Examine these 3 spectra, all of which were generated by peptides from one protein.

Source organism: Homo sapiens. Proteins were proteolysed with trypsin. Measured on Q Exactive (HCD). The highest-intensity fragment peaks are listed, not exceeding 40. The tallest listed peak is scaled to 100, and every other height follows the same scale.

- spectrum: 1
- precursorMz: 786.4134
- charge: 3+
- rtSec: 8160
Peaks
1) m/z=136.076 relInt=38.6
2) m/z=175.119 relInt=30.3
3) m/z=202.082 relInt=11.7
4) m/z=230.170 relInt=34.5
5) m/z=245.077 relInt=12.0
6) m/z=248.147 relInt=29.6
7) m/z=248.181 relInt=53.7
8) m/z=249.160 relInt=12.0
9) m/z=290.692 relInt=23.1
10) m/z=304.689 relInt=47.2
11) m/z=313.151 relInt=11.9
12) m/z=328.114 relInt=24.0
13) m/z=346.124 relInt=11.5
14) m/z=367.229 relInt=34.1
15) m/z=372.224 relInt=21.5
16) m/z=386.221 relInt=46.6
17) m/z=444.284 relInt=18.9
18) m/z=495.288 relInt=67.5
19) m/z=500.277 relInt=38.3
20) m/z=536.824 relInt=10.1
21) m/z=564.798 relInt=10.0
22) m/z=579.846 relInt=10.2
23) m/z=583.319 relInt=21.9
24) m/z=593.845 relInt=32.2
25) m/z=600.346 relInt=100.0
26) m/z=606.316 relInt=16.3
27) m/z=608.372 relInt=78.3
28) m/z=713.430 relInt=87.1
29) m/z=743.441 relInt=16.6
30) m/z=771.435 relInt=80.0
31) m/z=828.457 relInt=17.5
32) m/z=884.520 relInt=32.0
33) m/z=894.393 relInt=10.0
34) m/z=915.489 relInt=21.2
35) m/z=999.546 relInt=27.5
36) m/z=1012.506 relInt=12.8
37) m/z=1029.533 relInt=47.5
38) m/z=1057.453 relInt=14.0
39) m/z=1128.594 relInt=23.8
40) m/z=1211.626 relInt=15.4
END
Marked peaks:
175.119  y1
600.346  y5
713.430  y6
828.457  y7
915.489  y8
1029.533  y9
367.229  b1
495.288  b2
248.147  b2(2+)
608.372  b3
304.689  b3(2+)
771.435  b4
386.221  b4(2+)
884.520  b5
999.546  b6
500.277  b6(2+)
1128.594  b7
564.798  b7(2+)
583.319  y5-17
1012.506  y9-17
1211.626  b8-18
606.316  b8-18(2+)
743.441  a4
202.082  int(NS)
245.077  int(DE)
313.151  int(PTN)
328.114  int(DET-18)
346.124  int(DET)
136.076  imm. Y
230.170  whole tag
Likeliest peptide: [TMT6plex]-HQLYIDETVNSN[Deamidated]IPTNLR, high

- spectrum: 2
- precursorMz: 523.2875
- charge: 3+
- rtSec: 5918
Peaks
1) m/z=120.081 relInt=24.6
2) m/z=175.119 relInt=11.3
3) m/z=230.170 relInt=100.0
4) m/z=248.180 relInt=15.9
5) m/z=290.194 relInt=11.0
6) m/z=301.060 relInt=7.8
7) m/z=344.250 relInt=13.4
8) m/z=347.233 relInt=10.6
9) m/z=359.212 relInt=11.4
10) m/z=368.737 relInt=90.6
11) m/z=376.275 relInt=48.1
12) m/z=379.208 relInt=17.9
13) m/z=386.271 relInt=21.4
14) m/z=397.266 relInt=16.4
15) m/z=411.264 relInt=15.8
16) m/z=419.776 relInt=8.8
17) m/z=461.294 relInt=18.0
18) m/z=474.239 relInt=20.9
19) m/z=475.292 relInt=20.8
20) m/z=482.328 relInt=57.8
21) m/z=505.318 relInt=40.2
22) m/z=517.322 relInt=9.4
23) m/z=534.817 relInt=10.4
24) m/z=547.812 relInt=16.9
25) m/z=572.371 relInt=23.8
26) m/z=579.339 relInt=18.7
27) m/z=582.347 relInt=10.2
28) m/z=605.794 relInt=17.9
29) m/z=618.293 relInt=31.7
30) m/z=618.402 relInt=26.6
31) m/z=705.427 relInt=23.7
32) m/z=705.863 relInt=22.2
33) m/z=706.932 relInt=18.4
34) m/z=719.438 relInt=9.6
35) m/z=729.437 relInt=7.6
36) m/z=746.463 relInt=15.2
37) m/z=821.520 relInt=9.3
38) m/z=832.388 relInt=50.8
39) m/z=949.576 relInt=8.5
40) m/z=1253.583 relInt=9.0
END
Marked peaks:
376.275  y1
368.737  y4(2+)
547.812  y8(2+)
359.212  b1
474.239  b2
618.293  b4
832.388  b6
572.371  y3-17
719.438  y4-17
120.081  imm. F
230.170  whole tag
Likeliest peptide: [TMT6plex]-Q[Deamidated]DGSVDFGRK[TMT6plex], high

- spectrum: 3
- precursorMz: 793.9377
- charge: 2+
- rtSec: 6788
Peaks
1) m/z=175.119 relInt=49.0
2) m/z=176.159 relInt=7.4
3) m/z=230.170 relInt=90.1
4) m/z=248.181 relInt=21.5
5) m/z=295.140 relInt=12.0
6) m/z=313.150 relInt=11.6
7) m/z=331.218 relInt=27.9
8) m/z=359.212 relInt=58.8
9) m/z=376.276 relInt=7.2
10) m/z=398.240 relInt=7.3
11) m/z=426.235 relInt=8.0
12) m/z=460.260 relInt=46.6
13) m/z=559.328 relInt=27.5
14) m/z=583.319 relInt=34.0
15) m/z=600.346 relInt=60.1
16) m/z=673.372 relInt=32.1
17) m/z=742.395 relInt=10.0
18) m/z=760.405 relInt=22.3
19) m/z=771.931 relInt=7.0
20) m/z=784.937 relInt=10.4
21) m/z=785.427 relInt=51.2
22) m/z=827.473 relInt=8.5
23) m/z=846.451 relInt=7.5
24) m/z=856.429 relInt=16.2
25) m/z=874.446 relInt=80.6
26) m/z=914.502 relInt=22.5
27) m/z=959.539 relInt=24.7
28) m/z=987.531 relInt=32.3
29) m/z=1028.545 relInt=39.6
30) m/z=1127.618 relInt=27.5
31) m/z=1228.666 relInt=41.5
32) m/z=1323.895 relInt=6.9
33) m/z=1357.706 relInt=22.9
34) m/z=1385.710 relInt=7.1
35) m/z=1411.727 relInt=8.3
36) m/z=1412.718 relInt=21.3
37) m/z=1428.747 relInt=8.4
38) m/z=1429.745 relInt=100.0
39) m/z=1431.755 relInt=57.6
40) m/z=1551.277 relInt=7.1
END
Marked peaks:
175.119  y1
600.346  y5
827.473  y7
914.502  y8
1028.545  y9
1127.618  y10
1228.666  y11
359.212  b1
460.260  b2
559.328  b3
673.372  b4
760.405  b5
874.446  b6
987.531  b7
583.319  y5-17
742.395  b5-18
856.429  b6-18
331.218  a1
846.451  a6
959.539  a7
784.937  p-18(2+)
785.427  p-17(2+)
295.140  int(PTN-18)
313.150  int(PTN)
426.235  int(NIPT)
230.170  whole tag
Likeliest peptide: [TMT6plex]-ETVNSNIPTNLR, high

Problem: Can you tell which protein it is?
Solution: Fibrinogen beta chain (FGB, P02675).

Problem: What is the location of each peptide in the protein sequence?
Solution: HQLYIDETVNSNIPTNLR (179-196), ETVNSNIPTNLR (185-196), QDGSVDFGRK (286-295).

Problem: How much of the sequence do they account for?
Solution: In residues: 28 of 491, or 6%.